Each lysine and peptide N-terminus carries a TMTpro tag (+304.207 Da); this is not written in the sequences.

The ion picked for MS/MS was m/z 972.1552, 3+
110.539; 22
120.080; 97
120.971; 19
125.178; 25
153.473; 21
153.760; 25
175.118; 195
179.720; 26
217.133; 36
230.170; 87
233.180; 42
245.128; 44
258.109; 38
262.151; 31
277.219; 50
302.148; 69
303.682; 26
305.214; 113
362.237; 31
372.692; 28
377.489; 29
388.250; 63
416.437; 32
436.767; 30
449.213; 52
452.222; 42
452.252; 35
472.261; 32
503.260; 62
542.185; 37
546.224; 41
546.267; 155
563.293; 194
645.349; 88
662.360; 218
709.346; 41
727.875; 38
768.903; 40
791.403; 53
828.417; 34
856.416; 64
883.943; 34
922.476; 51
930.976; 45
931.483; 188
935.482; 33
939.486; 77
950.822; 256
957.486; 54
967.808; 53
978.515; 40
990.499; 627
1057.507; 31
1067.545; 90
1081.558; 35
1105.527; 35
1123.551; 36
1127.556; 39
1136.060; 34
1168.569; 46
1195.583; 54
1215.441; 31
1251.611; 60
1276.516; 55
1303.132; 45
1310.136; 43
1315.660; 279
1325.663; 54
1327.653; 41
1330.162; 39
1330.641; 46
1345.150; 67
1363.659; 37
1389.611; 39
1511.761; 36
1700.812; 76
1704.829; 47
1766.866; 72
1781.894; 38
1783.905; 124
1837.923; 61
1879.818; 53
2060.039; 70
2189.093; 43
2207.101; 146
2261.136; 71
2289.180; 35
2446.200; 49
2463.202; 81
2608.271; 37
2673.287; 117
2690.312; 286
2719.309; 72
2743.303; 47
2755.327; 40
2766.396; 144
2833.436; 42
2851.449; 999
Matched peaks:
m/z 175.118: y1
m/z 262.151: y2
m/z 563.293: y5
m/z 662.360: y6
m/z 791.403: y7
m/z 990.499: y9
m/z 1105.527: y10
m/z 1315.660: y12
m/z 1783.905: y17
m/z 2463.202: y22
m/z 452.252: b1
m/z 709.346: b3
m/z 856.416: b4
m/z 302.148: y3-NH3
m/z 449.213: y4-NH3
m/z 546.267: y5-NH3
m/z 727.875: y13-NH3^2
m/z 1511.761: y14-NH3
m/z 1766.866: y17-NH3
m/z 883.943: y17-NH3^2
m/z 645.349: b3-CH4SO
m/z 939.486: b5-CH4SO
m/z 1067.545: b6-CH4SO
m/z 2060.039: b16-CH4SO
m/z 2189.093: b17-CH4SO
m/z 828.417: a4
m/z 950.822: precursor-CH4SO^3
m/z 120.080: immonium F
m/z 305.214: intact tag
Peptide matches:
#1 M(+15.99)QEFFQPASGRPLDAQEVPFGSR 0.99
PTMs: oxidation on M1; Calculated mass: 2913.4404 Da; Precursor error: +1.1 ppm; Explained intensity: 42%; Bond coverage: 12 of 22; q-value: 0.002; Source protein: Leiomodin-3 (Lmod3, E9QA62); Protein positions: 454-476; Protein's organism: Mus musculus; Observed mass: 2913.444 Da; Order not shown by the fragments: Q2-E3, F5-Q6, P7-R11, P12-L13, A15-Q16, P19-G21

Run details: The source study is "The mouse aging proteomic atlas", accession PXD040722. Species of origin: Mus musculus. Recorded for this sample: strain: C57BL/6J; genotype: wild type; mixed in run: ages 6, 15, 24 and 30 months. Enzyme used for proteolysis: trypsin. Data were collected on Orbitrap Fusion Lumos.